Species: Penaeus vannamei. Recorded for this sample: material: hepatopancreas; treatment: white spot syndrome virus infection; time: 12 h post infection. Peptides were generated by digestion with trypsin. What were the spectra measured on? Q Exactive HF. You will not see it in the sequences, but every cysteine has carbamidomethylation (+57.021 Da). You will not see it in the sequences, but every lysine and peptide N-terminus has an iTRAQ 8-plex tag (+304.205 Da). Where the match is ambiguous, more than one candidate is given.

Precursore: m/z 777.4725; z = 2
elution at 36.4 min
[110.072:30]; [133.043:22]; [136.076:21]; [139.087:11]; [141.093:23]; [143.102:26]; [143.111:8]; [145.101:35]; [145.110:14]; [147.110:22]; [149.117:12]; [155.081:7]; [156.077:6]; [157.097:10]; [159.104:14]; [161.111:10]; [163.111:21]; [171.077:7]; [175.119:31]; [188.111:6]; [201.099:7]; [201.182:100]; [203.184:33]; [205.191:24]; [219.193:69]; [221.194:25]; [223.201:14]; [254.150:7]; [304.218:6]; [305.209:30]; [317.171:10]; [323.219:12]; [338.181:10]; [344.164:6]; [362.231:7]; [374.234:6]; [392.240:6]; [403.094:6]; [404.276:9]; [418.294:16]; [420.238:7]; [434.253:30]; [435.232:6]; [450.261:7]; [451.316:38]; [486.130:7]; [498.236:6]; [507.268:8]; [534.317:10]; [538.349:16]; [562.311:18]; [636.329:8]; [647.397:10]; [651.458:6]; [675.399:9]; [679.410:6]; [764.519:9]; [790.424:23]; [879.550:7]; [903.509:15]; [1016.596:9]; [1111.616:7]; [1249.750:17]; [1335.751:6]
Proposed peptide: EQIDLISK
Estimated probability: 0.99
Molecular formula: C55[13C]14H120N16[15N]2O21
Calculated mass: 1552.9286 Da
Mass error: +1.2 ppm
Bond coverage: 7 of 7
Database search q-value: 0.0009
Protein's organism: Penaeus vannamei
Assignments: 451.316 [y1], 434.253 [b1], 790.424 [b4], 562.311 [b2], 538.349 [y2], 903.509 [b5], 647.397 [a3], 534.317 [a2], 675.399 [b3], 1016.596 [b6], 764.519 [y4], 879.550 [y5]